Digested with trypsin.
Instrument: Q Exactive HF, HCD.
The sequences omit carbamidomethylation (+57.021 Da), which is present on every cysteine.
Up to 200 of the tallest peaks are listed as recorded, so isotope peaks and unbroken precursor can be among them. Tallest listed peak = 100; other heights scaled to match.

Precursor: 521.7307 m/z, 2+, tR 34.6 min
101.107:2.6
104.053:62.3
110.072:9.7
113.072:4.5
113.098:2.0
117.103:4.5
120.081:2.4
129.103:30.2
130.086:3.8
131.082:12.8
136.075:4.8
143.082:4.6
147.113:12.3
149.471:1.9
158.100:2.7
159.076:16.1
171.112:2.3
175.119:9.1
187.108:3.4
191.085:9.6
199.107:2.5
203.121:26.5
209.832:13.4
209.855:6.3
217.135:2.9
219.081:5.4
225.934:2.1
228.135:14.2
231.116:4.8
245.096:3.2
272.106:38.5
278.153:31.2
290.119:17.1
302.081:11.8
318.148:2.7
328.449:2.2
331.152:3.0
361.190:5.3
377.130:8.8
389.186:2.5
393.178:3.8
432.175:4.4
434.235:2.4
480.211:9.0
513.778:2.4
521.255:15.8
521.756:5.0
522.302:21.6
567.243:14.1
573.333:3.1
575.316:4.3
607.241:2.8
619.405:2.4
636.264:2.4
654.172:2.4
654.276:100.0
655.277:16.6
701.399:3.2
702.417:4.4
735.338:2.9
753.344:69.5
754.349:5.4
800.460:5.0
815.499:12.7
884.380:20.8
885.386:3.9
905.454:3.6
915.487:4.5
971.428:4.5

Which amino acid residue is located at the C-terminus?
The residue is lysine (K).

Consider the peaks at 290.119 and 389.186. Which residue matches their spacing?
The two peaks differ by 99.067; this matches valine (V), residue mass 99.068.

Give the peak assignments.
147.113	y1
278.153	y2
393.178	y3
480.211	y4
567.243	y5
654.276	y6
753.344	y7
884.380	y8
159.076	b2
290.119	b3
389.186	b4
129.103	y1-H2O
130.086	y1-NH3
636.264	y6-H2O
735.338	y7-H2O
272.106	b3-H2O
131.082	a2
361.190	a4
187.108	internal VS
191.085	internal SM-CO
203.121	internal MV-CO
219.081	internal SM
231.116	internal MV
318.148	internal SMV
377.130	internal SSSD
101.107	imm K
104.053	imm M
655.277	y6 M+1
754.349	y7 M+1
885.386	y8 M+1

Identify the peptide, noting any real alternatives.
- ASMVSSSDMK (99%)

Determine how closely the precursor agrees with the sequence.
Calculated m/z 521.7308 implies an error of -0.2 ppm.